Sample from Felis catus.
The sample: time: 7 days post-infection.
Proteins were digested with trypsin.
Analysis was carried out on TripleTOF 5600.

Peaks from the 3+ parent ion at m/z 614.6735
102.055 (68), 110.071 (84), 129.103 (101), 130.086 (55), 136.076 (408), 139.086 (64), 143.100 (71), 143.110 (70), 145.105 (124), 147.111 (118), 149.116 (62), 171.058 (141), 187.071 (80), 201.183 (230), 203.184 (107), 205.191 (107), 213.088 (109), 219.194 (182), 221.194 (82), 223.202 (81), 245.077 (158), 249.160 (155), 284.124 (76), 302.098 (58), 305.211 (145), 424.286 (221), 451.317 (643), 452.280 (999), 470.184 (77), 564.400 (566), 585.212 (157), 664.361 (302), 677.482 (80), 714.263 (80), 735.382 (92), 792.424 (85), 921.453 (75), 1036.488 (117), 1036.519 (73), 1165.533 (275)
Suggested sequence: (+304.21)-FPDAGEDELLK(+304.21)
Match probability: 99%
PTMs: an iTRAQ 8-plex tag on the N-terminus and an iTRAQ 8-plex tag on K11 | Bonds covered: 8 of 10 | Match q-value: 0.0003 | Protein: IQ motif containing GTPase activating protein 1 (IQGAP1, A0ABI7Y4J9) | Residues: 1175-1185 | Order taken from the database: P2-D3, A4-G5
Matched peaks: 102.055 (Imm-E), 187.071 (internal DA), 213.088 (internal PD), 245.077 (internal ED), 284.124 (internal PDA), 302.098 (internal GED), 305.211 (tag ion), 424.286 (a(1)), 451.317 (y(1)), 452.280 (b(1)), 470.184 (internal PDAGE), 564.400 (y(2)), 585.212 (internal PDAGED), 664.361 (b(3)), 677.482 (y(3)), 792.424 (b(5)), 921.453 (b(6)), 1036.488 (b(7)), 1165.533 (b(8))